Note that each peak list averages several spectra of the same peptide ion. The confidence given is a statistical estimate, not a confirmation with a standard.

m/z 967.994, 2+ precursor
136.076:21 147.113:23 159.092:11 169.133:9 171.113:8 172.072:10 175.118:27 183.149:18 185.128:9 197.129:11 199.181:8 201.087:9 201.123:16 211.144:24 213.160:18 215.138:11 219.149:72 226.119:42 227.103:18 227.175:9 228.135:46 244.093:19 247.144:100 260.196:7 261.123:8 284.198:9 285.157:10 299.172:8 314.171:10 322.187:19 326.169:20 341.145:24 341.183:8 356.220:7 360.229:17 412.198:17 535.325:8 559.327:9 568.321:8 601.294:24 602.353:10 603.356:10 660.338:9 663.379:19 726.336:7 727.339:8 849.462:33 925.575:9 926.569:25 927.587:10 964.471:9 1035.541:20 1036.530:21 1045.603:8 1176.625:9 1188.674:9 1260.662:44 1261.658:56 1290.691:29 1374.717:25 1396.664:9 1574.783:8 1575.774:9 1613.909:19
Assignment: FVIAEN(deam)PQWWQQFLK
Posterior probability: 99%
Calculated mass: 1933.9727 Da
Intensity explained: 43%
From protein: Guanosine-inosine kinase (gsk, P0AEW6)
Organism: Escherichia coli
Ion assignments: 147.113 y_1 | 159.092 imm. W | 219.149 a_2 | 247.144 b_2 | 260.196 y_2 | 284.198 internal VIA | 314.171 internal IAE | 341.145 internal N(deam)PQ | 360.229 b_3 | 412.198 internal PQW | 535.325 y_4 | 663.379 y_5 | 726.336 internal PQWWQ | 849.462 y_6 | 1035.541 y_7 | 1036.530 y_7 M+1 | 1260.662 y_9 | 1261.658 y_9 M+1 | 1575.774 y_12

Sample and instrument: Organism: Escherichia coli. Fragmentation used: HCD.